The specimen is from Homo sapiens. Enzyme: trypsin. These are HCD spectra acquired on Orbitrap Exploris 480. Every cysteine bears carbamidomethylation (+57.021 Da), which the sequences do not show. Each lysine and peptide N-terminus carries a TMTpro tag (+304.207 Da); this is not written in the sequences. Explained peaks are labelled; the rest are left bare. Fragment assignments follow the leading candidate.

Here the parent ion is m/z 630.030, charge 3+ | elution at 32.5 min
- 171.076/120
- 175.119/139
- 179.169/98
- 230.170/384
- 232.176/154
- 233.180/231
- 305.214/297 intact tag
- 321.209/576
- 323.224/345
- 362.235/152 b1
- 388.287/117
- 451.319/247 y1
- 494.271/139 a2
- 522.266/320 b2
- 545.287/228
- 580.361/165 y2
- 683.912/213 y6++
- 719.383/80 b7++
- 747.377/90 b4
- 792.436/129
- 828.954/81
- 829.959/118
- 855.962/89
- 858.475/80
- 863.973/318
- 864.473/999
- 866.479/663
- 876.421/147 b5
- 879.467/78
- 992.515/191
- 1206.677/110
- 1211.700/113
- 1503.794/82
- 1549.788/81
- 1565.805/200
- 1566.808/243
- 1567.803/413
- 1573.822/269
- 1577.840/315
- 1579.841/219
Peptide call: GCPQEKEK (firm)
Modified residues: only the fixed ones
Calculated mass: 1887.0706 Da
Bond coverage: 6 of 7
Protein's organism: Homo sapiens
Observed mass: 1887.068 Da
Stretches of unproven order: P3-Q4